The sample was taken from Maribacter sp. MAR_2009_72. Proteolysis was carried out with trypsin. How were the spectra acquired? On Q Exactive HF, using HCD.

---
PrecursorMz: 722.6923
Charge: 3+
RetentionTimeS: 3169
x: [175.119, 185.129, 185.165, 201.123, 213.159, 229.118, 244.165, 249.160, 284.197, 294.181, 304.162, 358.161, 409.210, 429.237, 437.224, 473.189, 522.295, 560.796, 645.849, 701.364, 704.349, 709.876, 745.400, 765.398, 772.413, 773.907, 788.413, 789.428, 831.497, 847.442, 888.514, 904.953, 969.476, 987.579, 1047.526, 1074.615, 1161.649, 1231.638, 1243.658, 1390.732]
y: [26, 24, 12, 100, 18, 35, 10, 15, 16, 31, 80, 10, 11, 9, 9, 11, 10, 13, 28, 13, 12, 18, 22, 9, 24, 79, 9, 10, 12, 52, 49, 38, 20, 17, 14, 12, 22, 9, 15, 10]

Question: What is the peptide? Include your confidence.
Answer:
  DLEDFGAQGITIHPRPDER | 0.99

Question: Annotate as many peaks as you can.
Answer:
* 175.119 = y1
* 201.123 = a2
* 229.118 = b2
* 304.162 = y2
* 358.161 = b3
* 473.189 = b4
* 560.796 = y9^2+
* 645.849 = y11^2+
* 701.364 = y12-NH3^2+
* 709.876 = y12^2+
* 745.400 = y13^2+
* 765.398 = y14-NH3^2+
* 773.907 = y14^2+
* 847.442 = y15^2+
* 904.953 = y16^2+
* 969.476 = y17^2+

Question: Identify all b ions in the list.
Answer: b2, b3 and b4.

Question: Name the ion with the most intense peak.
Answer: The peak at m/z 201.123 is the ion a2, which here means the first 2 residues (DL), charge 1+, minus CO.